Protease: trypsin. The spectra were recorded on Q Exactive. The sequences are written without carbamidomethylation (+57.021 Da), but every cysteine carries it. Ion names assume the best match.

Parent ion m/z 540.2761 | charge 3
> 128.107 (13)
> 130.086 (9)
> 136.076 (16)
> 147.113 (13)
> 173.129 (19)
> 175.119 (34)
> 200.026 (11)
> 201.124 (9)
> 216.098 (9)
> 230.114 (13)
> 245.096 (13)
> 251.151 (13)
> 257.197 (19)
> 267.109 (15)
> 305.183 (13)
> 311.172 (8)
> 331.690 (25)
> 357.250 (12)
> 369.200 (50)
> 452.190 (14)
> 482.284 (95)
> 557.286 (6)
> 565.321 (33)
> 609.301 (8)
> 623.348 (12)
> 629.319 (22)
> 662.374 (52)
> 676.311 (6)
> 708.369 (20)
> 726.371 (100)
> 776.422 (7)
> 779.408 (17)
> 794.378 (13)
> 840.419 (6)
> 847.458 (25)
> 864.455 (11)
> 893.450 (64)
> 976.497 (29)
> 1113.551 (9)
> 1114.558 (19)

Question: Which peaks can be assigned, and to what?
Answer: 175.119 is y1; 369.200 is y3; 482.284 is y4; 629.319 is y5; 726.371 is y6; 840.419 is y7; 201.124 is b2; 708.369 is b6; 779.408 is b7; 893.450 is b8; 565.321 is y5-CH4SO; 662.374 is y6-CH4SO; 776.422 is y7-CH4SO; 847.458 is y8-CH4SO; 976.497 is y9-CH4SO; 1113.551 is y10-CH4SO; 311.172 is b3-H2O; 173.129 is a2; 230.114 is TQ internal; 245.096 is PM[+15.9949] internal; 251.151 is LH internal; 267.109 is HE internal; 452.190 is HEAN internal

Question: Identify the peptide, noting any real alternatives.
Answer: VTQLHEANPM[+15.9949]LGHR 99%

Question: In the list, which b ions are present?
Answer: b2, b6, b7 and b8.